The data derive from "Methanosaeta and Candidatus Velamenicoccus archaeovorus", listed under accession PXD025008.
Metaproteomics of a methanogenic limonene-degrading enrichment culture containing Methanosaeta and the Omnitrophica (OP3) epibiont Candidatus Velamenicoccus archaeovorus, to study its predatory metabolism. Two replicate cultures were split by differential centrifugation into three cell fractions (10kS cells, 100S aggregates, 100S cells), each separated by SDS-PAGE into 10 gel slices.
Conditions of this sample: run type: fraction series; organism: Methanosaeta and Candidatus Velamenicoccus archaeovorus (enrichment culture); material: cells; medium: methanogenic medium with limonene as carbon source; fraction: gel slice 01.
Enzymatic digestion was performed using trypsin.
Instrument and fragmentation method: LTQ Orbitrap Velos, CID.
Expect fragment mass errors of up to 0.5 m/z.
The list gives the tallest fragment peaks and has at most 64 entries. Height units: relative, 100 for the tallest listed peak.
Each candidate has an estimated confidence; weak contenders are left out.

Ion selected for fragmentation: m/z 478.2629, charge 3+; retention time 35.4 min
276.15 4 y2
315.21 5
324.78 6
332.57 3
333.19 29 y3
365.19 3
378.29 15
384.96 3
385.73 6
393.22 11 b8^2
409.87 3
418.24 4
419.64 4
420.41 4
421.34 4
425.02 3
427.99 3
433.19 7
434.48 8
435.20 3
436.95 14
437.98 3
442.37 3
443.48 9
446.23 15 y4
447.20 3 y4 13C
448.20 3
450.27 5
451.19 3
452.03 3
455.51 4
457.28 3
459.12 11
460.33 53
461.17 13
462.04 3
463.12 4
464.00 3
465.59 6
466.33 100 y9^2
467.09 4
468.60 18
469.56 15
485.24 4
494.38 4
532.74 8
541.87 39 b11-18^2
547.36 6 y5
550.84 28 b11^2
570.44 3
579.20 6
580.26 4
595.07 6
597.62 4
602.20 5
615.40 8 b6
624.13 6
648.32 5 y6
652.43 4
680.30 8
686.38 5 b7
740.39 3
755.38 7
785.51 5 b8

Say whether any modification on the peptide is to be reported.
No, there is none to report.

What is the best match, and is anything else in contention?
{"GQTQSLAVTTLGTR": 0.99}

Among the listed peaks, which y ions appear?
y2, y3, y4, y5, y6 and y9.

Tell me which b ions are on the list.
b6, b7, b8 and b11.